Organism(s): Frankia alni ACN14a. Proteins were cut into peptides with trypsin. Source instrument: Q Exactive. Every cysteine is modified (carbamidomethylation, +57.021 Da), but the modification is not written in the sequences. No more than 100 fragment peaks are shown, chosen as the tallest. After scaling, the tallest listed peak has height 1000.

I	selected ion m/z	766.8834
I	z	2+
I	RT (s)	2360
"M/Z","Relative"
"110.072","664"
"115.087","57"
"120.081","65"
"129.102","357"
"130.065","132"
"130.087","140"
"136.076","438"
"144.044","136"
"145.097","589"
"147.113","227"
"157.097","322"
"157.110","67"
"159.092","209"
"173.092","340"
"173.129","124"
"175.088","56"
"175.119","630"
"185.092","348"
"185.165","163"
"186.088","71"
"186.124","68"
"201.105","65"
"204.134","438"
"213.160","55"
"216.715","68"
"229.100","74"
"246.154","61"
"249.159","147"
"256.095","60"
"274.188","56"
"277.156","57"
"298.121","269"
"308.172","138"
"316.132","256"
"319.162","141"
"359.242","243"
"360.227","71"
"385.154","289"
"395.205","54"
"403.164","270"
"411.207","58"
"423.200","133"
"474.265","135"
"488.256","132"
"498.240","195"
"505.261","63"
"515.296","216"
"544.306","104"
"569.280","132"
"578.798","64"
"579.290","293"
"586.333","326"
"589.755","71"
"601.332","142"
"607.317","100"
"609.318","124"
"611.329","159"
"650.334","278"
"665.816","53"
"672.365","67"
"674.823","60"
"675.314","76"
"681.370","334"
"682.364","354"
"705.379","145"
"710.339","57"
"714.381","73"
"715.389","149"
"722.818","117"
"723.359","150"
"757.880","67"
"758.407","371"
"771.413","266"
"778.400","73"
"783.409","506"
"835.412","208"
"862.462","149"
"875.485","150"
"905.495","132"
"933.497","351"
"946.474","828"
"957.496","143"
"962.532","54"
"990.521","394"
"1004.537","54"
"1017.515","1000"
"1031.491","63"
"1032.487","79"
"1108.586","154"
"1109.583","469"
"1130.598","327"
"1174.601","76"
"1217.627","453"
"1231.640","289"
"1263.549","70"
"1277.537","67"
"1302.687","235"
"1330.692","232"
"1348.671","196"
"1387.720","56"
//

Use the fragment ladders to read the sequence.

The 2+ precursor ion, m/z 766.8834, has neutral mass 1531.752 Da.

y series | from C-terminus | start H2O + H+ (19.018):
y1 175.119: +156.101 = R
y2 246.154: +71.035 = A
y3 359.242: +113.088 = L/I
y4 474.265: +115.023 = D
y5 611.329: +137.064 = H
y6 682.364: +71.035 = A
y7 783.409: +101.045 = T
y8 946.474: +163.065 = Y
y9 1017.515: +71.041 = A
y10 1130.598: +113.083 = L/I
y11 1217.627: +87.029 = S
y12 1348.671: +131.044 = M
From the final y ion to the whole peptide (MH+): 184.09 = a gap that fits P + S (order open)

b series read N-terminus first; origin at a proton (1.007):
b2 185.092: +184.085 = a gap that fits P + S (order open)
b3 316.132: +131.040 = M
b4 403.164: +87.032 = S

Result: [184.085 Da]MSLAYTAHDLAR, incomplete where a mass is shown. Mass does not tell L from I, so L stands for either.

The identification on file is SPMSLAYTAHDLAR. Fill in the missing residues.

Gap 184.085 -> SP (184.085)
Whole peptide: calculated 1531.745 Da, measured 1531.752.

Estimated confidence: 0.99
Ion assignments: 175.119: y1; 246.154: y2; 359.242: y3; 474.265: y4; 611.329: y5; 682.364: y6; 783.409: y7; 946.474: y8; 1017.515: y9; 1130.598: y10; 1217.627: y11; 609.318: y11^2+; 1348.671: y12; 723.359: y13^2+; 185.092: b2; 316.132: b3; 403.164: b4; 157.110: y1-H2O; 298.121: b3-H2O; 385.154: b4-H2O; 498.240: b5-H2O; 569.280: b6-H2O; 157.097: a2; 757.880: precursor-H2O^2+; 145.097: internal TA-CO; 173.092: internal TA; 201.105: internal PM-CO; 229.100: internal PM; 110.072: imm H; 136.076: imm Y
Probable co-eluting peptide: RPGGSFIFAGPSGVGK (2+), giving 147.113: y1; 204.134: y2; 544.306: y6; 601.332: y7; 672.365: y8; 715.389: b7; 862.462: b8; 933.497: b9; 990.521: b10; 1174.601: b12; 1330.692: b14; 1387.720: b15